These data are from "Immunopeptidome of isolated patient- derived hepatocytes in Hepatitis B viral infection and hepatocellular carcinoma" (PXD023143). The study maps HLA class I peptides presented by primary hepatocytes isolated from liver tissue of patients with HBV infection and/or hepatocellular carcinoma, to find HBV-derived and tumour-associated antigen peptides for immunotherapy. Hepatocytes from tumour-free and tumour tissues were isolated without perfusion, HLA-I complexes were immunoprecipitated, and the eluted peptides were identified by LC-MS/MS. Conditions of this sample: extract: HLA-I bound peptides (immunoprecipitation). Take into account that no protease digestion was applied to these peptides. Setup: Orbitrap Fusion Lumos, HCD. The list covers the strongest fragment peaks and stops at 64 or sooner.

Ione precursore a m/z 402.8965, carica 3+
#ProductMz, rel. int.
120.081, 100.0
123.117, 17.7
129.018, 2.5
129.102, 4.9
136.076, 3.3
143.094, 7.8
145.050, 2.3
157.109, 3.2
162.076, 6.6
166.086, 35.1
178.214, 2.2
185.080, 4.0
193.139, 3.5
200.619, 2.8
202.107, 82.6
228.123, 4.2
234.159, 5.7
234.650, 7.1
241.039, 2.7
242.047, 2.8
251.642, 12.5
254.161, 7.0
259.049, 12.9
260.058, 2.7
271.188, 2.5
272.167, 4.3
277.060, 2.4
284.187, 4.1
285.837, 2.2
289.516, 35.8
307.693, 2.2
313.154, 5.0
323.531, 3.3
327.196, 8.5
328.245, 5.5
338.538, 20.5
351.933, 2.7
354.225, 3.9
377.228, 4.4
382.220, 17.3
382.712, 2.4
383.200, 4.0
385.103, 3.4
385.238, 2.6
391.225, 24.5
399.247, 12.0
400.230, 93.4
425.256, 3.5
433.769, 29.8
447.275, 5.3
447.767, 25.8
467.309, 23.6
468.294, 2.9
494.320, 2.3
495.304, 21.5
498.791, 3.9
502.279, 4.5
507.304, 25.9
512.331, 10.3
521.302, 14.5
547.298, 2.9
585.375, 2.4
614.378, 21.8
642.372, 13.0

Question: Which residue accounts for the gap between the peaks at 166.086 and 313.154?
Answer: They sit 147.068 apart, and that matches phenylalanine (F) (residue mass 147.068).

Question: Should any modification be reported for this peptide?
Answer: No, nothing to report.

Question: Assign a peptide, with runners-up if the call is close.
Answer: {"RKDPRQIFF": 0.99}

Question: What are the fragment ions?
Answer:
F immonium: 120.081
y1: 166.086
b3++: 200.619
PR internal: 254.161
y2: 313.154
b5++: 327.196
b3-H2O: 382.220
b6-NH3++: 382.712
b3-NH3: 383.200
b6++: 391.225
b3: 400.230
b7++: 447.767
PRQI internal: 495.304
b8++: 521.302
PRQIF internal: 642.372